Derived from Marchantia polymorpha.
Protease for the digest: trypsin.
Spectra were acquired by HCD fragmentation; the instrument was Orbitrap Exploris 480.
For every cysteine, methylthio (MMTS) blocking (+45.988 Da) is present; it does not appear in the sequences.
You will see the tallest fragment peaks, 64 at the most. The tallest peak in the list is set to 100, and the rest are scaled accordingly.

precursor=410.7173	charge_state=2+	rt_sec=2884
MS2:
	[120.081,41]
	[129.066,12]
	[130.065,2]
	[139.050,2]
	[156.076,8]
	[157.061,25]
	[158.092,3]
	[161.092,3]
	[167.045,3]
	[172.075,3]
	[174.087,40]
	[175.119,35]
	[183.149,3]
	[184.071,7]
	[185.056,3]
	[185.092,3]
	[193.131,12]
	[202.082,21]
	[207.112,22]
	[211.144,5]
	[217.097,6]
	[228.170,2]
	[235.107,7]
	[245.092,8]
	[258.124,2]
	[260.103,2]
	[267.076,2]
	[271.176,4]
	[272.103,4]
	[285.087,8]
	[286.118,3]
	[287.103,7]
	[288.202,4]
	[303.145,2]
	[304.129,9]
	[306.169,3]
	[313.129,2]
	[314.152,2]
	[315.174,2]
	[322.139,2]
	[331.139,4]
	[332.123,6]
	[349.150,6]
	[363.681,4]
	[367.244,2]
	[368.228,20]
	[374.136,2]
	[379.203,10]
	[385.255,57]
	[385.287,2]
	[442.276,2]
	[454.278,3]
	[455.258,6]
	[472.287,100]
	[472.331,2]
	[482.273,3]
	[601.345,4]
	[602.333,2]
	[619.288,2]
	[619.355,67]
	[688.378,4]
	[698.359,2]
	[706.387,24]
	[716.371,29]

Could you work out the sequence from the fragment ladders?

Precursor: m/z 410.7173; charge: 2+; neutral mass: 819.420 Da.

y series, read from the C-terminus, starting from water plus a proton (19.018):
y1 175.119: +156.101 = R
y2 288.202: +113.083 = L/I
y3 385.255: +97.053 = P
y4 472.287: +87.032 = S
y5 619.355: +147.068 = F
y6 706.387: +87.032 = S
Spacing between the final y ion and MH+: 114.04 = N

In the b series, reading runs from the N-terminus and begins at a proton (1.007):
b2 202.082: +201.075 = a mass that would fit N + S
b3 349.150: +147.068 = F

Matched to NSFSPLR, 819.424 Da calc. The ladders do not distinguish L from I.

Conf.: near certain
Peak annotations: 175.119 = y1, 288.202 = y2, 385.255 = y3, 472.287 = y4, 619.355 = y5, 706.387 = y6, 202.082 = b2, 349.150 = b3, 158.092 = y1-17, 271.176 = y2-17, 367.244 = y3-18, 368.228 = y3-17, 454.278 = y4-18, 455.258 = y4-17, 601.345 = y5-18, 602.333 = y5-17, 688.378 = y6-18, 184.071 = b2-18, 185.056 = b2-17, 331.139 = b3-18, 332.123 = b3-17, 174.087 = a2, 183.149 = internal PL-28, 185.092 = internal SP, 207.112 = internal SF-28, 211.144 = internal PL, 217.097 = internal SF-18, 235.107 = internal SF, 304.129 = internal SFS-18, 322.139 = internal SFS, 120.081 = immonium F